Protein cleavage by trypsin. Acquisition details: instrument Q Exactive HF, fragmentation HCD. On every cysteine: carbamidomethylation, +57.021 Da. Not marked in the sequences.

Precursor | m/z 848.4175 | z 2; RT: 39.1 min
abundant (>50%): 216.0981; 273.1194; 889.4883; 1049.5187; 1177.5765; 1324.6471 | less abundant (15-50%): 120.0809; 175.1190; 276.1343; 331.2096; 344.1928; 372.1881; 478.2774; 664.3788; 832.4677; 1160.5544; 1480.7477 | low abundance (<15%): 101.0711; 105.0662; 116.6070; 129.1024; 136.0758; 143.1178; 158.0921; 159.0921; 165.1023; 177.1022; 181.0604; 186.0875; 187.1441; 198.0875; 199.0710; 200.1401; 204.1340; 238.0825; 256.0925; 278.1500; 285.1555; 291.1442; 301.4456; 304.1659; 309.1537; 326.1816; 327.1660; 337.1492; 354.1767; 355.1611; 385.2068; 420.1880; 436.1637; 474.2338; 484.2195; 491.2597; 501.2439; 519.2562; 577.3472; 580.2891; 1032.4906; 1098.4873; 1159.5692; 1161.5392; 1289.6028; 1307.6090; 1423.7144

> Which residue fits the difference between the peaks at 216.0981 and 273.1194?
Gap: 57.0213 | Match: glycine (G) | Residue mass: 57.0215

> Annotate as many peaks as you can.
ion	m/z
y10	1049.52
y9	889.49
y12	1324.65
b3	273.12
y11	1177.58
b2	216.10
y8	832.47
a4	344.19
immonium F	120.08
y4	478.28
y1	175.12
b4	372.19
int(FQ)	276.13
y14	1480.75
y6	664.38
y11-NH3	1160.55
y3	331.21
y5	577.35
int(QGV)	285.16
b3-NH3	256.09
y11-H2O++	580.29
int(GVF)	304.17
b2-NH3	199.07
y13	1423.71
b4-H2O	354.18
int(FQC)	436.16
y10-NH3	1032.49
b5	519.26
b4-NH3	355.16
a5	491.26
immonium Q	101.07
b5-H2O	501.24
y11-H2O	1159.57
y1-NH3	158.09
int(QG)	186.09
y12-NH3	1307.61
b2-H2O	198.09

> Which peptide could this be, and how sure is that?
#1 SQGVFQCGPASVFGVR (prob. 99%)

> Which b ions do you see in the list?
b2, b3, b4 and b5.